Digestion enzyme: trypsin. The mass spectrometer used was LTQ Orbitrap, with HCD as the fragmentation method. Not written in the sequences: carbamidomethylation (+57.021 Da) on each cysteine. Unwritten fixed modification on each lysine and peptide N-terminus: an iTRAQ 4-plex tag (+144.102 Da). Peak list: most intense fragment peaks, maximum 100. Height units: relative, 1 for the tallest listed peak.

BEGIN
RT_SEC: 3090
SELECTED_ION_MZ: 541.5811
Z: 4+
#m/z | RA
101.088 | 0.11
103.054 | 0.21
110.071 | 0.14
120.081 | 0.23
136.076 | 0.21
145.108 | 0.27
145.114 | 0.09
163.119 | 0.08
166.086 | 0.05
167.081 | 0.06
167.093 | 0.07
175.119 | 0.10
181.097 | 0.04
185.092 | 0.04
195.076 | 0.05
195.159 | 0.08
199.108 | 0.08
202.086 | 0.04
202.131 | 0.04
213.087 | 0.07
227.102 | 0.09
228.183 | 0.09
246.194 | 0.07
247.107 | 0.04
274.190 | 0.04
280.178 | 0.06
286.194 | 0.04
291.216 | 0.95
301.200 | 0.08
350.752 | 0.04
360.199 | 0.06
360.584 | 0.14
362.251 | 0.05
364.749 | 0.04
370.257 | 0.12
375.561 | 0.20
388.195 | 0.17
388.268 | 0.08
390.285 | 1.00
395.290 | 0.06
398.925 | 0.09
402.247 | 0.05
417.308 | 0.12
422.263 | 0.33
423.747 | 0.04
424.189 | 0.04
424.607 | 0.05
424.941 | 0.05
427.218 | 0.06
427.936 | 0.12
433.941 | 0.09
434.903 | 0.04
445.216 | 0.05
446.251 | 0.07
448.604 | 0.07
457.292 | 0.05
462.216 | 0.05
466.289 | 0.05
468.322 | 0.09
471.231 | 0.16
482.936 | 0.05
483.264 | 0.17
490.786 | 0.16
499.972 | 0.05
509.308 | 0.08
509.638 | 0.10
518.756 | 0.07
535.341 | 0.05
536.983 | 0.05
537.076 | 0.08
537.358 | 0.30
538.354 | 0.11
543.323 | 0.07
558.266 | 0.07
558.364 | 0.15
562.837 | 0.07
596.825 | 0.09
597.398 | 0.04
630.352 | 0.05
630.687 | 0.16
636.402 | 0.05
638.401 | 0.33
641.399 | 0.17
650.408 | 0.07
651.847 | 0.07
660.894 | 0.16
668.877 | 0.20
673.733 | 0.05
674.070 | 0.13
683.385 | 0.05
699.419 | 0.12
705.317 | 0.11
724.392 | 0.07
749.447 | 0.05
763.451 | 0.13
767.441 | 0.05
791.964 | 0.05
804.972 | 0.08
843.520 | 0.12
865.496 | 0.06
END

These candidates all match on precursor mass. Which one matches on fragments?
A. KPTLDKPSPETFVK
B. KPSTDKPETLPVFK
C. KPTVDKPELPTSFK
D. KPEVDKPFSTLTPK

Choice A, KPTLDKPSPETFVK.

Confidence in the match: good
Matched peaks:
* 120.08 = imm F
* 145.11 = whole tag
* 167.08 = int(PS-H2O)
* 181.10 = int(PT-H2O)
* 185.09 = int(PS)
* 199.11 = int(PT)
* 227.10 = int(PE)
* 274.19 = y(1)-NH3
* 291.22 = y(1)
* 364.75 = b(4)++
* 370.26 = int(KP)
* 390.29 = y(2)
* 417.31 = b(1)
* 422.26 = b(5)++
* 423.75 = y(6)-H2O++
* 427.22 = int(PTLD)
* 433.94 = b(8)+++
* 457.29 = int(KPS)
* 466.29 = b(9)+++
* 509.31 = b(10)+++
* 509.64 = b(10)+++ isotope
* 537.08 = precursor-H2O++++
* 537.36 = y(3)
* 558.36 = b(6)++
* 597.40 = b(3)-H2O
* 638.40 = y(4)
* 641.40 = b(8)-H2O++
* 650.41 = b(8)++
* 660.89 = y(9)++
* 699.42 = int(PTLDK)
* 763.45 = b(10)++
* 767.44 = y(5)
* 804.97 = b(11)-H2O++
* 843.52 = b(5)
* 865.50 = y(13)-NH3++